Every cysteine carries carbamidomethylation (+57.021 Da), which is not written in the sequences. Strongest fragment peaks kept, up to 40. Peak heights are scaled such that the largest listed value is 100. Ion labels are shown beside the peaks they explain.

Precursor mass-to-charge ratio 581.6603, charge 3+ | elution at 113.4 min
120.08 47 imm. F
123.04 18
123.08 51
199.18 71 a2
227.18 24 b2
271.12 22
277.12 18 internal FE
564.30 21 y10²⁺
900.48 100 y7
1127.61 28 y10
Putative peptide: LLFELGGIPERELEK - possible
Precursor neutral mass: 1741.959 Da

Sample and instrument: The sample was sourced from Chlamydomonas reinhardtii. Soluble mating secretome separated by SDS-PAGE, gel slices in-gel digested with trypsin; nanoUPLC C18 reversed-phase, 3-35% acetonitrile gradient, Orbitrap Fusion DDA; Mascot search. Conditions of this sample: material: soluble secretome of mating gametes; extract: SDS-PAGE gel slice, tryptic digest. The proteins underwent trypsin digestion. The peptides were measured on Orbitrap Fusion.